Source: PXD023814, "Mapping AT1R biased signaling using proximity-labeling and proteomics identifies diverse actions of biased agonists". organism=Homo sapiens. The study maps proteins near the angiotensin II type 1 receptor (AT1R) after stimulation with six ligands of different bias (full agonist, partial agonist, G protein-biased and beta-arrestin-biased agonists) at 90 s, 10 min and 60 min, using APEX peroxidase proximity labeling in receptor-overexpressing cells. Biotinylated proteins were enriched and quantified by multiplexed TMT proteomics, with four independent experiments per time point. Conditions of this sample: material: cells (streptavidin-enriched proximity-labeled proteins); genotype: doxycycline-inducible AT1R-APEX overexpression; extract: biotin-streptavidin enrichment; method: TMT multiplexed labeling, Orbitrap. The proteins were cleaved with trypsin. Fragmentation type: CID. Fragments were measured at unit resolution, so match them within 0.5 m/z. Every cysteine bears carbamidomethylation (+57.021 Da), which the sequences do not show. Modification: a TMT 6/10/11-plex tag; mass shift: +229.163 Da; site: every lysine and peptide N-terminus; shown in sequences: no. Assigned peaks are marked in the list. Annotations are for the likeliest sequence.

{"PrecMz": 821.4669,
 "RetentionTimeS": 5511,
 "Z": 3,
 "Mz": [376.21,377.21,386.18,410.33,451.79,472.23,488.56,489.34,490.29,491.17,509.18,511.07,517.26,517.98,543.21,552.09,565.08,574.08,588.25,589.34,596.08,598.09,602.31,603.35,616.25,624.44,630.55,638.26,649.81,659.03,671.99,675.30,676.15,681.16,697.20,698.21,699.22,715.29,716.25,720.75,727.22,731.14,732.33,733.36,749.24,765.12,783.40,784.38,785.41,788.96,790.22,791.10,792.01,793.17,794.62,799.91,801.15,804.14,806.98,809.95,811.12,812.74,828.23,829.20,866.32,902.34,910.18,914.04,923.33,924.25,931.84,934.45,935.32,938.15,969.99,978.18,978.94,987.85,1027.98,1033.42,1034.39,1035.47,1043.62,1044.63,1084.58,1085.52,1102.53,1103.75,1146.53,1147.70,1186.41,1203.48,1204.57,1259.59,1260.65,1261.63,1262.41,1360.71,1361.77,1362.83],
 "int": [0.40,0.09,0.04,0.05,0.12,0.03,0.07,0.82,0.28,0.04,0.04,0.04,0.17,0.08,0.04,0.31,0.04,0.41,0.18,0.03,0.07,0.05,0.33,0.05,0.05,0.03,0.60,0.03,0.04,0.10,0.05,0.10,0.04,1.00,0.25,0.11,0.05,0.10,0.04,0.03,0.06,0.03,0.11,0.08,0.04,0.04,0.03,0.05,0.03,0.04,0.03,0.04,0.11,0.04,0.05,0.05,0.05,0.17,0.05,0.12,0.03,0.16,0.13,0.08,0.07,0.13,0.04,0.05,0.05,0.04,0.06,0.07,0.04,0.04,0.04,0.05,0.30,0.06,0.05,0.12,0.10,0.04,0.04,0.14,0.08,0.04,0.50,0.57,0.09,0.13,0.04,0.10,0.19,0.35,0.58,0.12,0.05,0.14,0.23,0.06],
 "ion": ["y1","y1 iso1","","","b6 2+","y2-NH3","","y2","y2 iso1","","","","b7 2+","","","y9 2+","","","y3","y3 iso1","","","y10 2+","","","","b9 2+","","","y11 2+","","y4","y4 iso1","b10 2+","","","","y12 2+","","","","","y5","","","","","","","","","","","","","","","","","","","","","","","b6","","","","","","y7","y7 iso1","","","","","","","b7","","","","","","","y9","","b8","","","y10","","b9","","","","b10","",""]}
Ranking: {"ESLETLMLITPADSGSVLK": "confident"}
PTMs: only the fixed ones | Calculated monoisotopic mass: 2461.3755 Da | Intensity explained: 50% | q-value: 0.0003 | Taxon: Homo sapiens | Neutral mass: 2461.379 Da | Residues the ladder does not order: E1-L6, P11-A12, D13-S14